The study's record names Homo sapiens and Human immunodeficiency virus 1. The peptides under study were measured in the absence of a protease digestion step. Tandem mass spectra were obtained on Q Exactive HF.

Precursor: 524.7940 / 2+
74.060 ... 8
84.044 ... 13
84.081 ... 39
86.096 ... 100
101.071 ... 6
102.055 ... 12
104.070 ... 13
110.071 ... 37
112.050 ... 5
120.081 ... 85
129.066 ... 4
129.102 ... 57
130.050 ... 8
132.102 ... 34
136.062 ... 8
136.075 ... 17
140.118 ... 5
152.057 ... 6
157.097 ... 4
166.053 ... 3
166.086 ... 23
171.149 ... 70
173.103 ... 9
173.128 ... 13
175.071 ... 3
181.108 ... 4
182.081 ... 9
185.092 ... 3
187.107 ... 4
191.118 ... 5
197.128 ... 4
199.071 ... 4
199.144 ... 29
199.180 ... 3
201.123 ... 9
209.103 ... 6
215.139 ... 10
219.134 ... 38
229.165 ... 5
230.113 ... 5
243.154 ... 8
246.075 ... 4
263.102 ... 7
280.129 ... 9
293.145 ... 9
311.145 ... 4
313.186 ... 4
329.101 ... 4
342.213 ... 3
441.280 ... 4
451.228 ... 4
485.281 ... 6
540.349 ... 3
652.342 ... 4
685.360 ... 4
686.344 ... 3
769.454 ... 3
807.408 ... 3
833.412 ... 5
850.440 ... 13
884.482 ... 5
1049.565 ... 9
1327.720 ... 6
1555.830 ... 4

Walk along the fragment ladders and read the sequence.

Given a precursor m/z of 524.7940 and a charge of 2+, the neutral mass equals 1047.573 Da.

y ladder (C-terminus first), start = water + proton (19.018):
y1 166.086: +147.068 = F
y2 280.129: +114.043 = N
y? 850.440: +570.311 = an unread stretch
Delta (MH+ - last y): 198.14 = tentatively V + V

The b series is read from the N-terminus and starts from a proton (1.007):
b2 199.144: +198.137 = tentatively V + V
b3 313.186: +114.042 = N
b4 441.280: +128.094 = K
b5 540.349: +99.069 = V
b7 769.454: +229.105 = tentatively Q + T, order unknown
Last b -> MH+ - H2O (whole peptide): 261.12 = tentatively F + N, order unknown

Together the steps give [198.137]NKV[229.105]NF, with each open stretch written as its mass.

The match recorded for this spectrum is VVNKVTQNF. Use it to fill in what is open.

VV accounts for the 198.137 gap (calc. 198.137).
TQ accounts for the 229.105 gap (calc. 229.106).
Peptide mass: 1047.571 Da (calculated).

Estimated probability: 99%
Fragment ions: 74.06 [immonium T], 84.04 [immonium Q-NH3], 84.08 [immonium K-NH3], 101.07 [immonium Q], 120.08 [immonium F], 166.09 [y1], 171.15 [a2], 199.14 [b2], 263.10 [y2-NH3], 280.13 [y2], 313.19 [b3], 342.21 [int(VNK)], 441.28 [b4], 540.35 [b5], 769.45 [b7], 833.41 [y7-NH3], 850.44 [y7]